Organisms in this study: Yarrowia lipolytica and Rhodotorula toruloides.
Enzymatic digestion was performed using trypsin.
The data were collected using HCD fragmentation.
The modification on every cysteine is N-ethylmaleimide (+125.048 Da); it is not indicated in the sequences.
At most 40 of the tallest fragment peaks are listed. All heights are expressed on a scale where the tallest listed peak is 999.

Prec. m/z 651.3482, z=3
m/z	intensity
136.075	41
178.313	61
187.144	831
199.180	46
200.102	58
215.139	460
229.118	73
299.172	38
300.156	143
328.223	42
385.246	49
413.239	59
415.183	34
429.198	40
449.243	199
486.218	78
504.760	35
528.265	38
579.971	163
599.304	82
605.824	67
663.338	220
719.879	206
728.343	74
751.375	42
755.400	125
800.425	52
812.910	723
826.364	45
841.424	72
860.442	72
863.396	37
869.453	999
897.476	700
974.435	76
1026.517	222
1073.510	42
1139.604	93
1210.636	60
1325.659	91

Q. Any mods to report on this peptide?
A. No.

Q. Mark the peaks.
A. 800.425 (y7); 897.476 (y8); 449.243 (y8++); 1026.517 (y9); 1139.604 (y10); 1210.636 (y11); 605.824 (y11++); 1325.659 (y12); 663.338 (y12++); 719.879 (y13++); 755.400 (y14++); 812.910 (y15++); 869.453 (y16++); 579.971 (y16+++); 215.139 (b2); 328.223 (b3); 504.760 (y9-H2O++); 860.442 (y16-H2O++); 187.144 (a2); 229.118 (internal LD); 300.156 (internal LDA); 413.239 (internal LLDA); 415.183 (internal DAID); 429.198 (internal DAIE)

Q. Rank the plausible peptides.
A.
* TLLDAIDAIEPPSRPTDK (99%)